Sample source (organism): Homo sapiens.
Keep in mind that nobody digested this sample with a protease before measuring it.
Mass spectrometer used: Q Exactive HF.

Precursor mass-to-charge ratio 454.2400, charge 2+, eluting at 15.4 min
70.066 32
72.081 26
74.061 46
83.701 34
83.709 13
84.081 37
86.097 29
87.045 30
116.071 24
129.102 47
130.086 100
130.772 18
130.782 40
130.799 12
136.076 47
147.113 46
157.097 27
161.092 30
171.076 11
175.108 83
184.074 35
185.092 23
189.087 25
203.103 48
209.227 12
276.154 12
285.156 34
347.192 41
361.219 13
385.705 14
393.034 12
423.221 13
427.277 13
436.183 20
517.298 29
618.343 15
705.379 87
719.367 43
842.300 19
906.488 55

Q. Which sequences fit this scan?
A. TTSTGIAEK
Certainty: confident

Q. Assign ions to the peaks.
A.
| m/z | ion |
|---|---|
| 130.086 | y1-NH3 |
| 705.379 | y7 |
| 175.108 | a2 |
| 203.103 | b2 |
| 129.102 | y1-H2O |
| 147.113 | y1 |
| 74.061 | a1 |
| 347.192 | y3 |
| 84.081 | imm(K-NH3) |
| 161.092 | int. TS-CO |
| 86.097 | imm(L/I) |
| 517.298 | y5 |
| 189.087 | int. TS |
| 185.092 | b2-H2O |
| 618.343 | y6 |
| 276.154 | y2 |
| 171.076 | int. TS-H2O |

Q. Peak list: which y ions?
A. y1, y2, y3, y5, y6 and y7.